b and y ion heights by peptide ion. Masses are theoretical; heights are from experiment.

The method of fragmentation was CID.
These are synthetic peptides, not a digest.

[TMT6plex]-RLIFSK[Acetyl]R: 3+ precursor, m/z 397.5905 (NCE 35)
<peaks>
173.116: 5 [y2²⁺]
175.119: 20 [y1]
193.639: 21 [b1²⁺]
216.632: 2 [y3²⁺]
250.181: 11 [b2²⁺]
290.166: 14 [y4²⁺]
306.723: 5 [b3²⁺]
345.224: 13 [y2]
380.258: 18 [b4²⁺]
386.271: 13 [b1]
423.774: 16 [b5²⁺]
432.257: 100 [y3]
499.355: 5 [b2]
508.826: 43 [b6²⁺]
579.325: 96 [y4]
612.439: 2 [b3]
692.409: 15 [y5]
759.508: 1 [b4]
805.493: 3 [y6]
846.540: 2 [b5]
</peaks>

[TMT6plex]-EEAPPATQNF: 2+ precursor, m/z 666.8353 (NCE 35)
<peaks>
280.129: 12 [y2]
359.213: 4 [b1]
408.188: 11 [y3]
488.255: 7 [b2]
509.235: 25 [y4]
559.292: 100 [b3]
580.273: 3 [y5]
656.345: 4 [b4]
677.325: 3 [y6]
753.398: 2 [b5]
774.378: 77 [y7]
824.435: 43 [b6]
845.415: 6 [y8]
925.483: 33 [b7]
974.458: 1 [y9]
1053.541: 33 [b8]
1167.584: 1 [b9]
</peaks>

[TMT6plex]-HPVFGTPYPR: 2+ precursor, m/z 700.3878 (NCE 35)
<peaks>
272.172: 2 [y2]
345.682: 3 [y6²⁺]
367.229: 46 [b1]
464.282: 2 [b2]
517.277: 3 [y9²⁺]
532.288: 4 [y4]
563.350: 6 [b3]
564.806: 3 [b8²⁺]
613.332: 1 [b9²⁺]
633.336: 3 [y5]
690.357: 6 [y6]
710.419: 2 [b4]
767.440: 2 [b5]
837.425: 7 [y7]
868.488: 4 [b6]
936.494: 4 [y8]
1033.547: 100 [y9]
1128.604: 5 [b8]
1225.657: 3 [b9]
</peaks>

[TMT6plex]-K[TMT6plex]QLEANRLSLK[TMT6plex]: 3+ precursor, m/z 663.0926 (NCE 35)
<peaks>
358.247: 9 [b2²⁺]
376.276: 30 [y1]
414.789: 6 [b3²⁺]
423.292: 3 [y5²⁺]
479.310: 24 [b4²⁺]
480.314: 6 [y6²⁺]
489.360: 12 [y2]
514.829: 12 [b5²⁺]
515.832: 100 [y7²⁺]
571.850: 12 [b6²⁺]
576.392: 33 [y3]
580.353: 9 [y8²⁺]
587.428: 18 [b1]
636.896: 18 [y9²⁺]
649.901: 45 [b7²⁺]
689.476: 48 [y4]
700.925: 9 [y10²⁺]
706.443: 9 [b8²⁺]
715.487: 9 [b2]
749.959: 9 [b9²⁺]
806.501: 21 [b10²⁺]
828.571: 12 [b3]
957.613: 48 [b4]
959.620: 3 [y6]
1028.651: 3 [b5]
1030.657: 3 [y7]
1142.693: 6 [b6]
1159.700: 3 [y8]
</peaks>

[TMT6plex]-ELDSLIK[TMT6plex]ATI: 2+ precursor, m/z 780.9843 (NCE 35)
<peaks>
359.213: 17 [b1]
444.310: 2 [y6²⁺]
472.297: 10 [b2]
587.324: 100 [b3]
601.882: 1 [y9²⁺]
629.395: 74 [b7²⁺]
661.445: 27 [y4]
664.913: 69 [b8²⁺]
674.356: 14 [b4]
715.437: 66 [b9²⁺]
774.529: 9 [y5]
787.440: 11 [b5]
887.613: 8 [y6]
900.524: 23 [b6]
974.645: 91 [y7]
1089.672: 18 [y8]
1202.756: 19 [y9]
</peaks>

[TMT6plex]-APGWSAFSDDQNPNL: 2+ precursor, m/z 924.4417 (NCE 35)
<peaks>
301.207: 23 [b1]
343.198: 52 [y3]
455.282: 6 [b3]
457.241: 8 [y4]
585.299: 4 [y5]
641.361: 35 [b4]
700.326: 10 [y6]
728.393: 15 [b5]
799.430: 37 [b6]
815.353: 13 [y7]
902.385: 62 [y8]
946.498: 50 [b7]
1033.530: 17 [b8]
1049.453: 23 [y9]
1120.491: 10 [y10]
1148.557: 13 [b9]
1207.523: 19 [y11]
1263.584: 10 [b10]
1391.643: 27 [b11]
1393.602: 2 [y12]
1505.686: 100 [b12]
1547.676: 35 [y14]
</peaks>

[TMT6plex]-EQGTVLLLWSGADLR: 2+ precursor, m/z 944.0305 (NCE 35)
<peaks>
288.203: 55 [y2]
359.213: 18 [b1]
403.230: 2 [y3]
459.246: 4 [y8²⁺]
474.267: 1 [y4]
487.271: 17 [b2]
515.788: 1 [y9²⁺]
531.289: 6 [y5]
544.293: 10 [b3]
572.330: 2 [y10²⁺]
618.321: 20 [y6]
645.341: 34 [b4]
672.388: 2 [y12²⁺]
700.898: 6 [y13²⁺]
744.409: 54 [b5]
804.400: 40 [y7]
857.493: 69 [b6]
917.484: 36 [y8]
970.577: 82 [b7]
1030.568: 34 [y9]
1083.661: 82 [b8]
1143.652: 42 [y10]
1242.720: 21 [y11]
1269.740: 19 [b9]
1343.768: 10 [y12]
1356.772: 12 [b10]
1400.790: 26 [y13]
1413.794: 3 [b11]
1484.831: 7 [b12]
1528.848: 21 [y14]
1599.858: 100 [b13]
1712.942: 9 [b14]
</peaks>

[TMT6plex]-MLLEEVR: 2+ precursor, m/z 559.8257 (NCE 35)
<peaks>
175.119: 8 [y1]
274.187: 65 [y2]
361.211: 6 [b1]
403.230: 13 [y3]
474.295: 9 [b2]
532.273: 2 [y4]
587.379: 10 [b3]
645.357: 4 [y5]
716.421: 26 [b4]
758.441: 8 [y6]
845.464: 100 [b5]
944.532: 11 [b6]
</peaks>

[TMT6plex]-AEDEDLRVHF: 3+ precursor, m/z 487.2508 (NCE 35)
<peaks>
166.086: 8 [y1]
303.145: 5 [y2]
336.203: 100 [y5²⁺]
393.716: 8 [y6²⁺]
402.214: 2 [y3]
430.250: 7 [b2]
458.238: 23 [y7²⁺]
515.751: 3 [y8²⁺]
529.769: 14 [b7²⁺]
545.277: 22 [b3]
558.315: 3 [y4]
579.304: 24 [b8²⁺]
580.273: 17 [y9²⁺]
647.833: 76 [b9²⁺]
671.399: 2 [y5]
674.319: 5 [b4]
786.426: 1 [y6]
789.346: 51 [b5]
</peaks>

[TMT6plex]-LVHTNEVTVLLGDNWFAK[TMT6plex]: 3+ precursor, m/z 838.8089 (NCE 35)
<peaks>
343.254: 12 [b1]
376.276: 39 [y1]
397.740: 1 [b5²⁺]
442.323: 9 [b2]
447.313: 37 [y2]
462.261: 4 [b6²⁺]
505.269: 4 [y6²⁺]
511.795: 12 [b7²⁺]
533.780: 4 [y7²⁺]
562.319: 8 [b8²⁺]
579.382: 2 [b3]
590.322: 9 [y8²⁺]
594.381: 51 [y3]
611.853: 36 [b9²⁺]
646.864: 7 [y9²⁺]
668.395: 100 [b10²⁺]
680.429: 9 [b4]
696.398: 5 [y10²⁺]
724.937: 54 [b11²⁺]
746.922: 8 [y11²⁺]
753.448: 43 [b12²⁺]
780.461: 25 [y4]
794.472: 31 [b5]
796.456: 20 [y12²⁺]
810.962: 57 [b13²⁺]
860.977: 2 [y13²⁺]
867.983: 39 [b14²⁺]
894.503: 12 [y5]
917.999: 3 [y14²⁺]
923.515: 3 [b6]
961.023: 84 [b15²⁺]
968.523: 3 [y15²⁺]
1009.530: 17 [y6]
1022.583: 6 [b7]
1034.557: 66 [b16²⁺]
1037.052: 5 [y16²⁺]
1066.552: 69 [y7]
1070.075: 34 [b17²⁺]
1086.586: 14 [y17²⁺]
1123.631: 5 [b8]
1179.636: 38 [y8]
1222.699: 6 [b9]
1292.720: 6 [y9]
1335.783: 8 [b10]
1448.867: 5 [b11]
1505.889: 2 [b12]
</peaks>

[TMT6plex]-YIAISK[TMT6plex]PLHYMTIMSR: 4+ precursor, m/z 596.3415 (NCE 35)
<peaks>
175.119: 1 [y1]
262.151: 1 [y2]
369.685: 2 [y6²⁺]
393.191: 8 [y3]
494.646: 100 [b9³⁺]
506.276: 16 [y4]
519.747: 15 [y8²⁺]
535.965: 2 [y11³⁺]
549.001: 37 [b10³⁺]
564.976: 7 [y12³⁺]
567.868: 84 [b6²⁺]
576.289: 5 [y9²⁺]
577.355: 16 [b3]
602.670: 1 [y13³⁺]
607.323: 33 [y5]
616.394: 2 [b7²⁺]
624.815: 8 [y10²⁺]
626.349: 7 [y14³⁺]
664.044: 4 [y15³⁺]
664.058: 4 [b13³⁺]
672.936: 94 [b8²⁺]
690.439: 6 [b4]
707.738: 5 [b14³⁺]
736.749: 2 [b15³⁺]
738.364: 44 [y6]
741.466: 41 [b9²⁺]
777.471: 2 [b5]
803.444: 2 [y11²⁺]
822.997: 2 [b10²⁺]
846.960: 3 [y12²⁺]
901.427: 31 [y7]
903.502: 7 [y13²⁺]
939.042: 2 [b12²⁺]
1038.486: 4 [y8]
1248.623: 1 [y10]
</peaks>

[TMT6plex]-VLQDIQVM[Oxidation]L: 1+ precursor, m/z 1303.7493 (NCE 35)
<peaks>
442.323: 4 [b2]
570.381: 8 [b3]
685.408: 58 [b4]
798.492: 38 [b5]
926.551: 72 [b6]
975.518: 3 [y8]
1025.619: 100 [b7]
1172.655: 29 [b8]
</peaks>

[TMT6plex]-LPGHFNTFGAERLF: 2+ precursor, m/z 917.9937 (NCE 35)
<peaks>
343.254: 29 [b1]
435.271: 6 [y3]
440.307: 2 [b2]
497.328: 3 [b3]
498.777: 1 [b7²⁺]
564.314: 3 [y4]
572.311: 3 [b8²⁺]
600.822: 5 [b9²⁺]
601.304: 2 [y10²⁺]
634.387: 5 [b4]
635.351: 4 [y5]
636.340: 5 [b10²⁺]
669.833: 8 [y11²⁺]
692.373: 11 [y6]
698.344: 3 [y12²⁺]
700.862: 7 [b11²⁺]
746.870: 54 [y13²⁺]
778.912: 30 [b12²⁺]
781.456: 7 [b5]
835.454: 12 [b13²⁺]
839.441: 11 [y7]
895.499: 18 [b6]
940.489: 8 [y8]
996.546: 2 [b7]
1054.532: 15 [y9]
1143.615: 4 [b8]
1200.636: 2 [b9]
1201.600: 16 [y10]
1271.673: 2 [b10]
1338.659: 5 [y11]
1395.680: 4 [y12]
1400.716: 4 [b11]
1492.733: 100 [y13]
</peaks>